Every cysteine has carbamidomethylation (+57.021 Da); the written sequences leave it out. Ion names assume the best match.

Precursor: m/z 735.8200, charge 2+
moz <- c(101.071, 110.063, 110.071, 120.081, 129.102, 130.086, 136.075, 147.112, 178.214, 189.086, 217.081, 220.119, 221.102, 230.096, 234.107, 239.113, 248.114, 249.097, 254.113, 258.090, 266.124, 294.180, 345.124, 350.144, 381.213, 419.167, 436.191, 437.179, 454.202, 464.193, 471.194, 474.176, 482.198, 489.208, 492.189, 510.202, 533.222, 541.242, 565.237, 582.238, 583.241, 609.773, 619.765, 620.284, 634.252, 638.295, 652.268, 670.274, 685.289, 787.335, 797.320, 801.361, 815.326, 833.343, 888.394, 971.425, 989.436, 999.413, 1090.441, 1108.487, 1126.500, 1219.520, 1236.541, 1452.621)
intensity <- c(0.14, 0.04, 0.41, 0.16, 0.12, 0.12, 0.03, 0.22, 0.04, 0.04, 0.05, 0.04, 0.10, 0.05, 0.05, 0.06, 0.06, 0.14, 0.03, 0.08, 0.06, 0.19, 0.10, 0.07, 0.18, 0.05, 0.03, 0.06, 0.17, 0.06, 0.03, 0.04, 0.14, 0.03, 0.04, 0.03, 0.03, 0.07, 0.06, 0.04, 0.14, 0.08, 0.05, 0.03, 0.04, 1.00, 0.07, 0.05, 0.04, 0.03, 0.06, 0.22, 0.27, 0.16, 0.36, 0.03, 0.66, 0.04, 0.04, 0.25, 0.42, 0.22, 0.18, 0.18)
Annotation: y1 +K = 147.112 | y2 +F = 294.180 | y3 +S = 381.213 | y4 +C = 541.242 | y5 +P = 638.295 | y6 +Y = 801.361 | y7 +S = 888.394 | y8 +T = 989.436 | y9 +H = 1126.500 | y11^2 +DQ = 685.289 | b2 +TD = 217.081 | b4 +QH = 482.198 | b5 +T = 583.241 | b6 +S = 670.274 | b7 +Y = 833.343 | b9 +PC = 1090.441 | y1-H2O = 129.102 | y1-NH3 = 130.086 | y5-H2O = 620.284 | y7-NH3^2 = 436.191 | y8-H2O = 971.425 | y9-H2O = 1108.487 | y10-H2O = 1236.541 | b4-H2O = 464.193 | b5-H2O = 565.237 | b6-H2O = 652.268 | b7-H2O = 815.326 | a2 = 189.086 | a4 = 454.202 | int(HT-H2O) = 221.102 | int(PC-CO) = 230.096 | int(HT) = 239.113 | int(PC) = 258.090 | int(QH) = 266.124 | int(PCS) = 345.124 | int(HTSY) = 489.208 | int(PCSF) = 492.189 | immonium Q = 101.071 | immonium H = 110.071 | immonium F = 120.081 | immonium Y = 136.075
Peptide call: TDQHTSYPCSFK
Estimated confidence: 99%
PTMs: only the fixed ones; Chemical formula: C63H91N17O22S; Theoretical neutral mass: 1469.6245 Da; Precursor error: +0.6 ppm; Explained intensity: 82%; Bonds covered: 11 of 11; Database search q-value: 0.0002; Stretches of unproven order: none

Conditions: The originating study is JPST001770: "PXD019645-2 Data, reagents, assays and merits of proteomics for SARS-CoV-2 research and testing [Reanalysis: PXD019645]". enzyme=trypsin. Instrument: Orbitrap Fusion Lumos.